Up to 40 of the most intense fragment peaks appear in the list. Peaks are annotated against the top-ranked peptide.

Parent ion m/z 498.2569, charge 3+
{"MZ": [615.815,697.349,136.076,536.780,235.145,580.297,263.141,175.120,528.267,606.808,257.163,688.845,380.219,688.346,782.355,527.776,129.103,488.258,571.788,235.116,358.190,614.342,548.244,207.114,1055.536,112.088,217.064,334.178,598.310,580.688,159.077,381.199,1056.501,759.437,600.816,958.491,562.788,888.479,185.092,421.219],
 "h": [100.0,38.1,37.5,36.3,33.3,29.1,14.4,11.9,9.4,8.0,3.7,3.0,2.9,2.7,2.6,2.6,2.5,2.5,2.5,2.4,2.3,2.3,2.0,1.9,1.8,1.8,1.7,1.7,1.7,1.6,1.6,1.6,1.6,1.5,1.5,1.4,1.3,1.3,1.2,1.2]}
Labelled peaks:
175.120	y1 +R
380.219	y7^2
888.479	y8 +E
488.258	y9^2 +S
536.780	y10^2 +P
580.297	y11^2 +S
615.815	y12^2 +A
697.349	y13^2 +Y
263.141	b2 +VY
334.178	b3 +A
614.342	y6-17
1055.536	y10-17
527.776	y10-18^2
528.267	y10-17^2
571.788	y11-17^2
606.808	y12-18^2
688.346	y13-18^2
235.145	a2
159.077	int AS
185.092	int SP
112.088	R-17 immonium
136.076	Y immonium
688.845	y13-18^2+i
Peptide call: VYASPSEQTAAGRR
Posterior probability: 99%
Alternatives: none close
Modified residues: none; Calculated monoisotopic mass: 1491.7430 Da; Matched intensity: 91%; Bond coverage: 8 of 13; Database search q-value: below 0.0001; Measured neutral mass: 1491.749 Da; Order not shown by the fragments: Q8-R13

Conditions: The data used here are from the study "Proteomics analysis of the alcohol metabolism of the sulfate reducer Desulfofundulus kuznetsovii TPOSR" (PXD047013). This one is from Desulfofundulus sp. TPOSR. Recorded for this sample: strain: TPOSR (DSM 110707); genome: GCF_011393055.1; material: cells; treatment: lactate (20 mM) as electron donor; time: mid-exponential phase. The protease here was trypsin. Peptides were fragmented with HCD and the spectra were recorded on Orbitrap Exploris 480.